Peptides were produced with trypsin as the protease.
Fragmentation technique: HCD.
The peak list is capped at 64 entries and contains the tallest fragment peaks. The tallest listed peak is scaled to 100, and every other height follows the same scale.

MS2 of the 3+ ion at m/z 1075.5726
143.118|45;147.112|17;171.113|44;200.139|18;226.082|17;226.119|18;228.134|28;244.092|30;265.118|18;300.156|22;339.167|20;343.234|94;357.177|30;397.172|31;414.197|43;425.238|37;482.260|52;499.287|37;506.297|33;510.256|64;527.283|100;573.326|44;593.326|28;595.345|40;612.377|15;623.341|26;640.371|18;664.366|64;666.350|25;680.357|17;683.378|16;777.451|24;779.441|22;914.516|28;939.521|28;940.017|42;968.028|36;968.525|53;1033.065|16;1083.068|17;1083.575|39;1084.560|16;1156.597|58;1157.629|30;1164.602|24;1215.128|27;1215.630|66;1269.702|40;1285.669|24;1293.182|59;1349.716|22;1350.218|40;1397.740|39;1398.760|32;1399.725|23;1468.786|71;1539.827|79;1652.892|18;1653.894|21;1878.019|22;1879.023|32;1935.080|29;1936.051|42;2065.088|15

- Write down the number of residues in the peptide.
  It has 30 residues.

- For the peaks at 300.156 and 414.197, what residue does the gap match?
  The gap is 114.041, which matches asparagine (N), residue mass 114.043.

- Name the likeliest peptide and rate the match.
  GIENLIGVTYTEGPQLAAQLNQHIASYPVK (99%)

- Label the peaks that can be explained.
  143.118 → a2
147.112 → y1
171.113 → b2
200.139 → int. NL-CO
226.082 → int. EN-H2O
226.119 → int. PQ
228.134 → int. NL
244.092 → int. EN
265.118 → int. TY
300.156 → b3
339.167 → int. IEN-H2O
343.234 → y3
357.177 → int. IEN
397.172 → b4-NH3
414.197 → b4
499.287 → a5
506.297 → y4
510.256 → b5-NH3
527.283 → b5
593.326 → y5
623.341 → b6-NH3
640.371 → b6
664.366 → y6
680.357 → b7-NH3
777.451 → y7
779.441 → b8-NH3
914.516 → y8
939.521 → y17^2
940.017 → y17^2+i
968.028 → y18^2
968.525 → y18^2+i
1083.068 → y20^2
1083.575 → y20^2+i
1156.597 → y10
1164.602 → y21^2
1215.128 → y22^2
1215.630 → b23-H2O^2
1269.702 → y11
1293.182 → y24^2
1349.716 → y25^2
1350.218 → y25^2+i
1397.740 → y12
1468.786 → y13
1539.827 → y14
1652.892 → y15
1653.894 → y15+i
1878.019 → y17
1879.023 → y17+i

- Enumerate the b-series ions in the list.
  b2, b3, b4, b5 and b6.

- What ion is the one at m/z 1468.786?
  That peak, m/z 1468.786, is y13: the last 13 residues (AQLNQHIASYPVK), charge 1+.

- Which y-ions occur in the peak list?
  y1, y3, y4, y5, y6, y7, y8, y10, y11, y12, y13, y14, y15, y17, y18, y20, y21, y22, y24 and y25.